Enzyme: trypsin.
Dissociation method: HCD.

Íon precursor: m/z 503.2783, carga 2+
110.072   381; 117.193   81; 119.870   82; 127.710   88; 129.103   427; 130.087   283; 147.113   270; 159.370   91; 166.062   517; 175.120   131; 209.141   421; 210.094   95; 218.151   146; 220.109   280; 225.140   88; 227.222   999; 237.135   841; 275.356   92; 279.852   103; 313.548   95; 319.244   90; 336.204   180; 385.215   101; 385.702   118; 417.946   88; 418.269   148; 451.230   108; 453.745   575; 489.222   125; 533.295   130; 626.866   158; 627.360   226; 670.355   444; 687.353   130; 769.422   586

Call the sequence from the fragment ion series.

Converting the precursor at m/z 503.2783 (2+) to neutral mass gives 1004.542 Da.

y ions, from the C-terminus, starting at water plus a proton (19.018):
y1 147.113: +128.095 = K
y2 218.151: +71.038 = A
y4 418.269: +200.118 = a gap consistent with L/I + S, or T + V
y5 533.295: +115.026 = D
y6 670.355: +137.060 = H
y7 769.422: +99.067 = V
Subtract the last y ion from the whole peptide (MH+): 236.13 = a gap consistent with H + V

Starting from a proton (1.007), the b series reads from the N-terminus:
b2 237.135: +236.128 = a gap consistent with H + V
b3 336.204: +99.069 = V
b ion 687.353: +351.149 = residues not identified by this step
From the end of the b ladder to the whole peptide (MH+, less water): 300.19 = residues not identified by this step

b 687.353 plus y 418.269 differs from the neutral mass plus two protons by 99.07 = V
b 687.353 plus y 218.151 differs from the neutral mass plus two protons by 101.05 = T

These singly charged ions give only part of the sequence: [236.128 Da]VHDVTAK.

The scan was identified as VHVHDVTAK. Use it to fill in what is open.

236.128 Da is VH, whose residues add up to 236.127.
Its calculated mass is 1004.540 Da, and the precursor gives 1004.542.

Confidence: almost certain
Peak annotations:
| m/z | ion |
|---|---|
| 147.113 | y1+ |
| 218.151 | y2+ |
| 418.269 | y4+ |
| 533.295 | y5+ |
| 670.355 | y6+ |
| 769.422 | y7+ |
| 385.215 | y7++ |
| 453.745 | y8++ |
| 237.135 | b2+ |
| 336.204 | b3+ |
| 687.353 | b6+ |
| 129.103 | y1-H2O+ |
| 130.087 | y1-NH3+ |
| 385.702 | b7-H2O++ |
| 209.141 | a2+ |
| 451.230 | internal VHDV |
| 489.222 | internal HVHD |
| 110.072 | imm. H |